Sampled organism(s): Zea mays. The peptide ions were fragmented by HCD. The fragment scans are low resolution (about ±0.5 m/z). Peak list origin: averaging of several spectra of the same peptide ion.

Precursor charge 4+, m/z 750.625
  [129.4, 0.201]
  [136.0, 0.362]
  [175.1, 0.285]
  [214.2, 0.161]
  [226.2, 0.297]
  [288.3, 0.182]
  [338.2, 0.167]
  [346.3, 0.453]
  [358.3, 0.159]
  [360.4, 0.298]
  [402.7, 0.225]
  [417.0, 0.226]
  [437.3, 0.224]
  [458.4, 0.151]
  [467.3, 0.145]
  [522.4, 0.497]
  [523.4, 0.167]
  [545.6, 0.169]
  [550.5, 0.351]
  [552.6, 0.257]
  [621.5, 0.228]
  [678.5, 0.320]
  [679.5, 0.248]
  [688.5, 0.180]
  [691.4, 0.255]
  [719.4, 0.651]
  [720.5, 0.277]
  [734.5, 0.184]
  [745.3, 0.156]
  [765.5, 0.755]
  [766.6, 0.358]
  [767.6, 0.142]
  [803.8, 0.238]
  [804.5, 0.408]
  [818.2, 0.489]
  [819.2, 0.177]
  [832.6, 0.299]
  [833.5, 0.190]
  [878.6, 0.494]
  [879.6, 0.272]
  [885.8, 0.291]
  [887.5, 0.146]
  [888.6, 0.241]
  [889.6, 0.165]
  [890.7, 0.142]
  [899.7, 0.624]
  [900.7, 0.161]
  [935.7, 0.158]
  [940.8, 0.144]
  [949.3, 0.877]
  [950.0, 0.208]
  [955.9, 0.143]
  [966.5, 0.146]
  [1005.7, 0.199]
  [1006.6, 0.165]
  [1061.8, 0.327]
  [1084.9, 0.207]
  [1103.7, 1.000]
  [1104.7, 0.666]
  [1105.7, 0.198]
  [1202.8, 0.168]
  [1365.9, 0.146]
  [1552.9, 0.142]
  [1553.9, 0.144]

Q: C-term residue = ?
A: R = arginine.

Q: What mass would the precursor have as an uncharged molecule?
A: That works out to 2998.471 Da: (m/z − 1.00728) × 4.

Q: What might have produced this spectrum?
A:
* HRDFYITGESYAGHYVPQLSQLVYR (confidence 99%)

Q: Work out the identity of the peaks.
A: 136.0 [imm(Y)] | 175.1 [y1] | 338.2 [y2] | 360.4 [b5++] | 417.0 [b6++] | 437.3 [y3] | 467.3 [b7++] | 550.5 [y4] | 552.6 [y9++] | 678.5 [y5] | 691.4 [a5] | 719.4 [b5] | 720.5 [b5 isotope] | 765.5 [y6] | 766.6 [y6 isotope] | 804.5 [a6] | 818.2 [b14++] | 832.6 [b6] | 833.5 [b6 isotope] | 878.6 [y7] | 879.6 [y7 isotope] | 888.6 [y15-H2O++ or b23+++] | 899.7 [b15++] | 949.3 [b16++] | 1005.7 [y17++] | 1006.6 [y8] | 1061.8 [b18++] | 1084.9 [y19++] | 1103.7 [y9] | 1104.7 [y9 isotope] | 1202.8 [y10] | 1365.9 [y11]

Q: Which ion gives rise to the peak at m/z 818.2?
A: At m/z 818.2 the ion is b14++, which denotes the first 14 residues (HRDFYITGESYAGH), charge 2+.

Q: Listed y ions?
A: y1, y2, y3, y4, y5, y6, y7, y8, y9, y10, y11, y17 and y19.